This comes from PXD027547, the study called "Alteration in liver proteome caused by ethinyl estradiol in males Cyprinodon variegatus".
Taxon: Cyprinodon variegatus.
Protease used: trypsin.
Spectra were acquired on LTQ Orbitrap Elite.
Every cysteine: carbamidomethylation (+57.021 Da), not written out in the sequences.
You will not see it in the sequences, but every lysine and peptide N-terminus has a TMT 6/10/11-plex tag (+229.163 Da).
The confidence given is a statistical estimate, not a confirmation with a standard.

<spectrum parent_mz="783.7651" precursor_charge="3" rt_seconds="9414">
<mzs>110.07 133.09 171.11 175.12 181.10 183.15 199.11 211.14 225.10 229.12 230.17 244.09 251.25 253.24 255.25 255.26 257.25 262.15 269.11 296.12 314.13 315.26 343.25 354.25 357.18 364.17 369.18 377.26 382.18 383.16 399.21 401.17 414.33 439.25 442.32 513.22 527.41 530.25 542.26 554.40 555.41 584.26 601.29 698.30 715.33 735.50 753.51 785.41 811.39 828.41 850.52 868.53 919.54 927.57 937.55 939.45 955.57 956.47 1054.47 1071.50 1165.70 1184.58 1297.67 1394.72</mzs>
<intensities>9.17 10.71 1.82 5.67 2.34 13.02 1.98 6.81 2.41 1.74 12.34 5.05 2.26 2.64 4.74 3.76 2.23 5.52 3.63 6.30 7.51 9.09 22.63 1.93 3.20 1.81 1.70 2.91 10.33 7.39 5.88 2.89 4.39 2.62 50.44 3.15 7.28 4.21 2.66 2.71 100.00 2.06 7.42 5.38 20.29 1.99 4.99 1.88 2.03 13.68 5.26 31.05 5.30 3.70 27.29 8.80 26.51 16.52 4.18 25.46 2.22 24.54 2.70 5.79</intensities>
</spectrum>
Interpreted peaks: b3 at 555.41, b2 at 442.32, b6 at 868.53, b7-H2O at 937.55, b7 at 955.57, y9 at 1071.50, y10 at 1184.58, b1 at 343.25, y6 at 715.33, y8 at 956.47, y7 at 828.41, internal LP-CO at 183.15, cleaved tag at 230.17, y3-NH3 at 382.18, immonium H at 110.07, a1 at 315.26, y8-NH3 at 939.45, internal PTD at 314.13, y5 at 601.29, a3 at 527.41, internal LP at 211.14, internal PTD-H2O at 296.12, y3 at 399.21, y12 at 1394.72, y1 at 175.12, y2 at 262.15, y6-NH3 at 698.30, b6-H2O at 850.52, internal DQ at 244.09, b5 at 753.51, a2 at 414.33, y4 at 530.25, y9-NH3 at 1054.47, a7 at 927.57, internal MH at 269.11, internal LDQ at 357.18, y4-NH3 at 513.22, internal PTDS at 401.17, y11 at 1297.67, internal PILD at 439.25, internal HS at 225.10, internal PT-H2O at 181.10, b9 at 1165.70, y5-NH3 at 584.26, y7-NH3 at 811.39, b5-H2O at 735.50, internal PT at 199.11, internal PT-CO at 171.11, internal LD at 229.12
First choice: IVLPTDSPILDQINAMHSR 0.99
Modified residues: only the fixed ones | Precursor error: +0.4 ppm | Share of listed intensity explained: 91% | Backbone bonds with an ion: 17 of 18 | Organism: Cyprinodon variegatus | Precursor neutral mass: 2348.273 Da | Order taken from the database: P4-T5